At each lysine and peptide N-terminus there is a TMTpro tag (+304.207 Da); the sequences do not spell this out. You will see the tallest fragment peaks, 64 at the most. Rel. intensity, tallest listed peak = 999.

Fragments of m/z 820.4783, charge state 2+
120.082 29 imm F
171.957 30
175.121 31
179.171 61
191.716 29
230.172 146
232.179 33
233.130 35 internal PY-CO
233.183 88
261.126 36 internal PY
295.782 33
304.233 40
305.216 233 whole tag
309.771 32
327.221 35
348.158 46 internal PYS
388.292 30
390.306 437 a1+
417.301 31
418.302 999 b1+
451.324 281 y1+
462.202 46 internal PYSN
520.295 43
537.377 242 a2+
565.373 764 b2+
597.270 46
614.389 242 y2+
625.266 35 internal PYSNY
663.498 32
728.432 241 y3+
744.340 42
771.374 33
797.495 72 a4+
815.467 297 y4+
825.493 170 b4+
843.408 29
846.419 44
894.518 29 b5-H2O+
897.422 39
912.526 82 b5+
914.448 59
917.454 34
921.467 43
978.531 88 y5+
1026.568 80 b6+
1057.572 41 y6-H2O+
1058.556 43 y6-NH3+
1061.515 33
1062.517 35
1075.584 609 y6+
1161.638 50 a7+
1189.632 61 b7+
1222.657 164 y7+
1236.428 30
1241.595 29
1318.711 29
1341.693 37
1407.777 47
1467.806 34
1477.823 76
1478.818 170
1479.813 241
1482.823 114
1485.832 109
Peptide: LFPYSNYK
Match confidence: 0.99
Elemental formula: C67[13C]14H120N12[15N]4O19
Error: +9.4 ppm
Share of listed intensity explained: 73%
Bonds covered: 7 of 7
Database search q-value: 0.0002
Source protein: Neurofascin (Nfasc, A0A087WPX3)
Protein positions: 898-905
Protein's organism: Mus musculus
Stretches of unproven order: none

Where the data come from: The specimen is from Mus musculus. Sample details: run type: fraction series; material: neocortex; fraction: basic pH fraction 42. The proteins had been digested by trypsin. Instrument: Orbitrap Exploris 480 (fragmentation by HCD).